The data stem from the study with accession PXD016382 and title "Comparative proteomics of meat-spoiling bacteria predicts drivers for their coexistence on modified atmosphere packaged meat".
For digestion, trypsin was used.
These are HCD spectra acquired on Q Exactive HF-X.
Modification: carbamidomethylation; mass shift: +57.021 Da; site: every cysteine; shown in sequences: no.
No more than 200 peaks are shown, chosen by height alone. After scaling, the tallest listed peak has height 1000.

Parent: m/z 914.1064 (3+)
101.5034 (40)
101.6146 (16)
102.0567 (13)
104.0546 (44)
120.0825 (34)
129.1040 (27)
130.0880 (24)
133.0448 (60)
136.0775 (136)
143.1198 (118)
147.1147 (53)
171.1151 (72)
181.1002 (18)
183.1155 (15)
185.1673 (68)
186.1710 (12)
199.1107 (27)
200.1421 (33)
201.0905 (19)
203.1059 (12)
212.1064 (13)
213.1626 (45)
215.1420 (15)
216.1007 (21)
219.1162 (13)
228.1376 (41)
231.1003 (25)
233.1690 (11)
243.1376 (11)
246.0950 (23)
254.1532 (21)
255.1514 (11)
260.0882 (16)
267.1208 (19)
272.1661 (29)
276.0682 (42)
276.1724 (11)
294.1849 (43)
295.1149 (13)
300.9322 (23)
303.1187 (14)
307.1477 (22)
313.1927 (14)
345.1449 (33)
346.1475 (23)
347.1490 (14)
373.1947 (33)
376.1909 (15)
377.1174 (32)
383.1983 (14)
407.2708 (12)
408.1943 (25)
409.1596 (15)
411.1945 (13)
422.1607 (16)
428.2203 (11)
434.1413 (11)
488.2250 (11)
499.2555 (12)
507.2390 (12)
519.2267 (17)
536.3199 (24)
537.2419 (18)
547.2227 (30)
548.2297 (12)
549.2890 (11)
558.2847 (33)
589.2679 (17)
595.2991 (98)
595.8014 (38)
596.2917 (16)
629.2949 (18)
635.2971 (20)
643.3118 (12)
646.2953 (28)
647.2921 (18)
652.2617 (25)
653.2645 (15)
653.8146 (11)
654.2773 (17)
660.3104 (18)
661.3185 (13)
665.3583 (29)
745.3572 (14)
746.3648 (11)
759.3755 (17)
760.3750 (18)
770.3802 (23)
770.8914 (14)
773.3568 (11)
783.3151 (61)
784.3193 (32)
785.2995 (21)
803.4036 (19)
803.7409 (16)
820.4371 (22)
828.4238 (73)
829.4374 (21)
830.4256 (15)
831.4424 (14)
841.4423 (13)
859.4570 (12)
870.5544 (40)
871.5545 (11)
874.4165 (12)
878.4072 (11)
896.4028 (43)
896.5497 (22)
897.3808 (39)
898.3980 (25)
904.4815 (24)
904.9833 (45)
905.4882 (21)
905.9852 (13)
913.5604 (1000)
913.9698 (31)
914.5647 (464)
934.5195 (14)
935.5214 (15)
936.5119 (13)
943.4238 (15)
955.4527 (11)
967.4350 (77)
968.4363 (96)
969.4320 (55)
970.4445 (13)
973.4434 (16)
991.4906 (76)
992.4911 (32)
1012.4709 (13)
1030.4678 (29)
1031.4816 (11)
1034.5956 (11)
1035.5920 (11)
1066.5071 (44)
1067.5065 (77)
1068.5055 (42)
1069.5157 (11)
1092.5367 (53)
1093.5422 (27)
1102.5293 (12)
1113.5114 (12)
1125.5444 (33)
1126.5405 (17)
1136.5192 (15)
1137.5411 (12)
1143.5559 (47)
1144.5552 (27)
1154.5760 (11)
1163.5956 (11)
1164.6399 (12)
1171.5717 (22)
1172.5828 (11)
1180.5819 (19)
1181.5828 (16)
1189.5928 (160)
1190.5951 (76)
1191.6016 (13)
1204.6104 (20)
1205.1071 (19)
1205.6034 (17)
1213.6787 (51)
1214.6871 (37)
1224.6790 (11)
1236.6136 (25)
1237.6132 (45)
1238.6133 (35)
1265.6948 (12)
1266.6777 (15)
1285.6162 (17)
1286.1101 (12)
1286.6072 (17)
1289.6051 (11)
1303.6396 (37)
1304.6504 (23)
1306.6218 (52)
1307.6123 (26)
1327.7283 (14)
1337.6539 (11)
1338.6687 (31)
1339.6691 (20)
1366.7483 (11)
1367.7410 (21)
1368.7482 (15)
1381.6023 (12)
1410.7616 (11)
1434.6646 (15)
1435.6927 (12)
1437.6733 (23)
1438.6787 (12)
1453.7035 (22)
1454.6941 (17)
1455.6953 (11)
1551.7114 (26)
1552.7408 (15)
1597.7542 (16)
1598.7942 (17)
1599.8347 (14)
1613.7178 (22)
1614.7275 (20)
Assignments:
147.1147,y1 +K
294.1849,y2 +F
407.2708,y3 +I
536.3199,y4 +E
665.3583,y5 +E
828.4238,y6 +Y
991.4906,y7 +Y
1092.5367,y8 +T
1189.5928,y9 +P
595.2991,y9²⁺
1303.6396,y10 +N
1597.7542,y12 +YM
171.1151,b2 +GI
272.1661,b3 +T
1030.4678,b10
1143.5559,b11 +I
1306.6218,b12 +Y
653.8146,b12²⁺
1437.6733,b13 +M
1551.7114,b14 +N
129.1040,y1-H2O
130.0880,y1-NH3
276.1724,y2-H2O
1171.5717,y9-H2O
1285.6162,y10-H2O
643.3118,y10-H2O²⁺
254.1532,b3-H2O
383.1983,b4-H2O
660.3104,b6-H2O
1125.5444,b11-H2O
1289.6051,b12-NH3
143.1198,a2
345.1449,int. TEN
409.1596,int. YMN
422.1607,int. YEE
102.0567,imm. E
104.0546,imm. M
120.0825,imm. F
136.0775,imm. Y
595.8014,y9²⁺ 13C
661.3185,b6-H2O 13C
992.4911,y7 13C
1093.5422,y8 13C
1126.5405,b11-H2O 13C
1144.5552,b11 13C
1172.5828,y9-H2O 13C
1190.5951,y9 13C
1191.6016,y9 13C2
1304.6504,y10 13C
1438.6787,b13 13C
Best hit: GITENYAGHSIYMNPTYYEEIFK [0.99]
Theoretical neutral mass: 2739.2527 Da
Error: +16.3 ppm
Share of listed intensity explained: 29%
Backbone bonds with an ion: 15 of 22
Protein match: FtsX-like permease family protein (RAK27_01070, A0AAW9K4I5)
Protein positions: 895-917
Taxon: Carnobacterium maltaromaticum
Order taken from the database: G1-I2, E4-S10